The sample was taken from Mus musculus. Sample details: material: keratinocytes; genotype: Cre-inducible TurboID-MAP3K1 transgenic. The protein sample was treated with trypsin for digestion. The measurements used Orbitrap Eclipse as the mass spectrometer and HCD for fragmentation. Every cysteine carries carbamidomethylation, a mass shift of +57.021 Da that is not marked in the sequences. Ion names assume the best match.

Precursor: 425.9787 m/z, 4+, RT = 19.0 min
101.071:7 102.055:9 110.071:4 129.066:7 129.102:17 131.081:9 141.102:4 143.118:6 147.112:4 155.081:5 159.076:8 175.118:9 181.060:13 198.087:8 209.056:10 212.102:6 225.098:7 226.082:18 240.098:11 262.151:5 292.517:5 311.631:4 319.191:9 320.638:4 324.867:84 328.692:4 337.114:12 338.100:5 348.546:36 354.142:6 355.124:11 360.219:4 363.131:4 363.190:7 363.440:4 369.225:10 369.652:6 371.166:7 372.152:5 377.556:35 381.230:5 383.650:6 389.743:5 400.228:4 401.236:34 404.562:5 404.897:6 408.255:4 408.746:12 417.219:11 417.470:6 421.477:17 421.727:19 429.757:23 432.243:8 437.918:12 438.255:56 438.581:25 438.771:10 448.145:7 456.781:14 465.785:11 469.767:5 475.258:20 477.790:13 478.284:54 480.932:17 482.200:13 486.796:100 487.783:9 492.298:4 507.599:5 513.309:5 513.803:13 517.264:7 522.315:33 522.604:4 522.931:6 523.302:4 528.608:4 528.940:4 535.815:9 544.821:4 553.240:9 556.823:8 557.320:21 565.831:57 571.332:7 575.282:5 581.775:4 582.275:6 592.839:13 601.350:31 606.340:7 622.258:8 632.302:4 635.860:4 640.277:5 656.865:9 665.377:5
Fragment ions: y1 +R 175.118, y3 +PP 369.225, y6^2 +PRR 389.743, y7^3 +P 292.517, y8^2 +P 486.796, y8^3 324.867, y9^2 +A 522.315, y9^3 348.546, y10^2 +S 565.831, y10^3 377.556, y11^2 +A 601.350, y11^3 401.236, y12^2 +Q 665.377, b3 +QNE 372.152, y6-NH3^2 381.230, y7-NH3^2 429.757, y8-NH3^2 478.284, y9-NH3^2 513.803, y10-H2O^2 556.823, y10-NH3^2 557.320, y11-NH3^2 592.839, y12-NH3^2 656.865, b2-H2O 225.098, b2-NH3 226.082, b3-H2O 354.142, b3-NH3 355.124, b4-H2O 482.200, b5-H2O 553.240, a1 101.071, parent-H2O^4 421.477, parent-NH3^4 421.727, internal AS-CO 131.081, internal AS 159.076, imm. E 102.055
Match: QNEQASAPPPRRPPR (firm, 99%)
Modified residues: none | Calculated monoisotopic mass: 1699.8866 Da | Matched intensity: 58% | Backbone bonds with an ion: 9 of 14 | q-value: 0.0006 | Protein's organism: Mus musculus